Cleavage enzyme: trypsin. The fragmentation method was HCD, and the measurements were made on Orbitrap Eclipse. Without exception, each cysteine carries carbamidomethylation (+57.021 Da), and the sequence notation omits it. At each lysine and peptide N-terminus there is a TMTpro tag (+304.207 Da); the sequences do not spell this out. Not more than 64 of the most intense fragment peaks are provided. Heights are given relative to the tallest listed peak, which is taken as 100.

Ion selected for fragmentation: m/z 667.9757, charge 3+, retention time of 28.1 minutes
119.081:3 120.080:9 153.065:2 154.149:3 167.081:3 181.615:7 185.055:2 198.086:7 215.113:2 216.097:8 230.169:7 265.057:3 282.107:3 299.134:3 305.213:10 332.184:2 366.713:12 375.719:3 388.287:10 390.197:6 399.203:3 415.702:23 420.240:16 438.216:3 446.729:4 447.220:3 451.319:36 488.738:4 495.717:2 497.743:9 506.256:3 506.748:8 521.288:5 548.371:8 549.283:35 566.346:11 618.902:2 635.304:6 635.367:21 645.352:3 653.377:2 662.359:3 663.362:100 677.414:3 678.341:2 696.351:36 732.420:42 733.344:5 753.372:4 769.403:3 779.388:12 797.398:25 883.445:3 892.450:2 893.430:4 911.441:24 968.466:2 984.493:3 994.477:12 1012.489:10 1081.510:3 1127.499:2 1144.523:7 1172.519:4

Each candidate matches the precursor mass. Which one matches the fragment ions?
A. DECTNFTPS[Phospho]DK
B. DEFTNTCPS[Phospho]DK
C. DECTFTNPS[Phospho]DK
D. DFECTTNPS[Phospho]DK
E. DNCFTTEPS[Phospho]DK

Choice B, DEFTNTCPS[Phospho]DK.

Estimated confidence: 99%
Assignments:
F immonium 120.080
int(TN-H2O) 198.086
int(TN) 216.097
int(PS[Phospho]) 265.057
tag ion 305.213
y4-H3PO4++ 366.713
y4++ 415.702
b1 420.240
y5-H3PO4++ 446.729
y1 451.319
y5++ 495.717
a2 521.288
b2 549.283
y2 566.346
y3-H3PO4 635.367
b3-H2O 678.341
b3 696.351
y4-H3PO4 732.420
y3 733.344
a4 769.403
b4-H2O 779.388
b4 797.398
a5 883.445
y5-H3PO4 892.450
b5-H2O 893.430
b5 911.441
a6 984.493
b6-H2O 994.477
b6 1012.489
a7 1144.523
b7 1172.519